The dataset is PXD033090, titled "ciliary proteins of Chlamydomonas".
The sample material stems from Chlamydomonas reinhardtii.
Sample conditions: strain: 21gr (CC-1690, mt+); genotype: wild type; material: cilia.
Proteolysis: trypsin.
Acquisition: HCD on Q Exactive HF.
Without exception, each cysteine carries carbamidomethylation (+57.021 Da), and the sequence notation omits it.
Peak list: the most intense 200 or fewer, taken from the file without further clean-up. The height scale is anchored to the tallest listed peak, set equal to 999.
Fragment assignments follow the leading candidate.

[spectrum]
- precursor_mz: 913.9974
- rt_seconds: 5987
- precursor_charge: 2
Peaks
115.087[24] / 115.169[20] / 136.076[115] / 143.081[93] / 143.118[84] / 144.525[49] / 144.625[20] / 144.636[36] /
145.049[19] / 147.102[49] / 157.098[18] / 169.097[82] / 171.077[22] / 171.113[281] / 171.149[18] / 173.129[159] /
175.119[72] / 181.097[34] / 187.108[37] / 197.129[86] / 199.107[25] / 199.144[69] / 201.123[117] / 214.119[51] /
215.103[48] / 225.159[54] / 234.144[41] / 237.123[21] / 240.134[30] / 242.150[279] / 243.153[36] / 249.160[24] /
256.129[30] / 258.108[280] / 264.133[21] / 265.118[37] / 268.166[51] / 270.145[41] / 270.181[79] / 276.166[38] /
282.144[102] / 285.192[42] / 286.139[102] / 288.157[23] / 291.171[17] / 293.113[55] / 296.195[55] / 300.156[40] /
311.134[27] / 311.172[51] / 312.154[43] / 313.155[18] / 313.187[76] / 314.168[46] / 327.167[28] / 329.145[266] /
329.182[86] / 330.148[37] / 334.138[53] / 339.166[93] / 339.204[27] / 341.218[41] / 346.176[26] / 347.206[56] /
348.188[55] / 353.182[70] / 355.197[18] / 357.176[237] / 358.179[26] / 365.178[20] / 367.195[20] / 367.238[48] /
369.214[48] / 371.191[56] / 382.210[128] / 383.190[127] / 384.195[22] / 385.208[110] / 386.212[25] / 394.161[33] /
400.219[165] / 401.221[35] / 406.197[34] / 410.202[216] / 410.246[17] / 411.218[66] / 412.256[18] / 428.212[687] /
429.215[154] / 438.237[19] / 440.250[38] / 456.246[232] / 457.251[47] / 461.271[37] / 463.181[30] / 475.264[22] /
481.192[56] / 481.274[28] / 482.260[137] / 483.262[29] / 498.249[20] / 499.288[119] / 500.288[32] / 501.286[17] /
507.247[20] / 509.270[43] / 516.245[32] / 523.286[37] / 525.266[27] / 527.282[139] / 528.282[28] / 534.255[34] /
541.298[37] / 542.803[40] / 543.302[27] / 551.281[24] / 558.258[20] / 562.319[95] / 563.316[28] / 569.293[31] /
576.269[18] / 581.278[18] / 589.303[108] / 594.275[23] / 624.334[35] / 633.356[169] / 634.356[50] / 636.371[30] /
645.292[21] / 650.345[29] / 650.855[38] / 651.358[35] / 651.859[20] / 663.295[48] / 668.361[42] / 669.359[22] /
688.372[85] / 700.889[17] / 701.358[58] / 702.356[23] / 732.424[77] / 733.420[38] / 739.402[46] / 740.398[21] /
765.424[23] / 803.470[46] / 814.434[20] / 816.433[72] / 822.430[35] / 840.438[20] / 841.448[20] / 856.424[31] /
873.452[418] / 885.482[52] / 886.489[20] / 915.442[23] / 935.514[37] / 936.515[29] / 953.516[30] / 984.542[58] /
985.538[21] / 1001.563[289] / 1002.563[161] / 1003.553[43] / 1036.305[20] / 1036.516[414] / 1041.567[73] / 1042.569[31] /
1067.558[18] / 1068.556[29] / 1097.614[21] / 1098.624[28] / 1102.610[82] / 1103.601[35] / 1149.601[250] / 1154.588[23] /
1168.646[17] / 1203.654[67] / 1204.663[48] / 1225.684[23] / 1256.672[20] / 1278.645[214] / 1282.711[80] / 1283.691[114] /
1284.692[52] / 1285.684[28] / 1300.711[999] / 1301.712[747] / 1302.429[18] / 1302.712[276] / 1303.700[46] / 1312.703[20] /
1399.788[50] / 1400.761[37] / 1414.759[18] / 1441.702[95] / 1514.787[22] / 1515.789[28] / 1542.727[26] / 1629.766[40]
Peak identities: 234.144 y2, 348.188 y3, 461.271 y4, 562.319 y5, 633.356 y6, 732.424 y7, 1001.563 y10, 1102.610 y11, 1203.654 y12, 1300.711 y13, 650.855 y13++, 1399.788 y14, 171.113 b2, 242.150 b3, 313.187 b4, 428.212 b5, 527.282 b6, 624.334 b7, 984.542 y10-NH3, 542.803 y11-H2O++, 1283.691 y13-NH3, 410.202 b5-H2O, 509.270 b6-H2O, 143.118 a2, 285.192 a4, 400.219 a5, 499.288 a6, 214.119 int. AAA, 258.108 int. AAD, 270.145 int. PTA, 282.144 int. PTT-H2O, 286.139 int. ADV, 300.156 int. PTT, 311.172 int. TLN-H2O, 312.154 int. DVP, 329.145 int. AAAD, 329.182 int. TLN, 357.176 int. AADV, 369.214 int. PTAV, 371.191 int. TPTA, 383.190 int. ADVP, 440.250 int. PTAVA, 541.298 int. PTAVAT, 569.293 int. PTTPTA, 243.153 b3 isotope, 313.155 int. DVP isotope, 330.148 int. AAAD isotope, 358.179 int. AADV isotope, 384.195 int. ADVP isotope, 401.221 a5 isotope, 429.215 b5 isotope, 500.288 a6 isotope, 528.282 b6 isotope, 543.302 y11-H2O++ isotope, 634.356 y6 isotope, 651.358 y13++ isotope, 651.859 y13++ 2nd isotope, 985.538 y10-NH3 isotope, 1002.563 y10 isotope, 1204.663 y12 isotope, 1284.692 y13-NH3 isotope, 1301.712 y13 isotope, 1302.712 y13 2nd isotope
Top candidate: VAAADVPTTPTAVATLNSK - secure
Modified residues: none
Formula: C79H135N21O28
Monoisotopic mass: 1825.9785 Da
Matched intensity: 53%
Cleavages seen: 14 of 18
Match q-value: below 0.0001
Protein's organism: Chlamydomonas reinhardtii
Observed mass: 1825.980 Da
Order not fixed by the main ion series: V1-A2, P10-A12, S18-K19